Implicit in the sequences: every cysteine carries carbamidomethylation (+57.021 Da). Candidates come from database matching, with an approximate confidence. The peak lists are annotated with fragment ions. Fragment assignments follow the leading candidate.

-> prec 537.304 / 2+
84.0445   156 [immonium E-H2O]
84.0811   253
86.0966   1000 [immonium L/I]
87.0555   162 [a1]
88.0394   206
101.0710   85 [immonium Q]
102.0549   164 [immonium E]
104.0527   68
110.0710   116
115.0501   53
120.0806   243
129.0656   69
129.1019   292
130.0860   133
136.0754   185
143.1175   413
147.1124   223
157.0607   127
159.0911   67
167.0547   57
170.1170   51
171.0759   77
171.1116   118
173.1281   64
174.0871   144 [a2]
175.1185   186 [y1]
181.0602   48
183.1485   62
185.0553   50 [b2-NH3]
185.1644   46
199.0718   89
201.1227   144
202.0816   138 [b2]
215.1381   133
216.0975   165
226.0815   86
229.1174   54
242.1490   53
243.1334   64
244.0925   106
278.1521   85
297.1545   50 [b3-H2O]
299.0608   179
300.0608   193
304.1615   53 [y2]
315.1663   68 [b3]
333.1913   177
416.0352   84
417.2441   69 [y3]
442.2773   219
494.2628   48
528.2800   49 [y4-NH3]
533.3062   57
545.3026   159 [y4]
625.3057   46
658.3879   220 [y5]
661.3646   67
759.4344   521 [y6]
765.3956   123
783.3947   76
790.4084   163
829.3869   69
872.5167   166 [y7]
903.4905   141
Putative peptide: NSLTLQLER (confident)
Matched intensity: 38%; Bond coverage: 7 of 8; Protein: Golgin subfamily A member 5 (MEDL_7159, A0A8S3Q686); Protein positions: 612-620; Neutral mass: 1072.593 Da

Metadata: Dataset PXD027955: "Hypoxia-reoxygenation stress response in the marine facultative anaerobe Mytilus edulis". Sample source (organism): Mytilus edulis. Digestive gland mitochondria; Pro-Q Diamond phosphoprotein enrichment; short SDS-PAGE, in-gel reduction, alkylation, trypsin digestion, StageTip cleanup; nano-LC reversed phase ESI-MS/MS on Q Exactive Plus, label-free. Proteolytic enzyme: trypsin.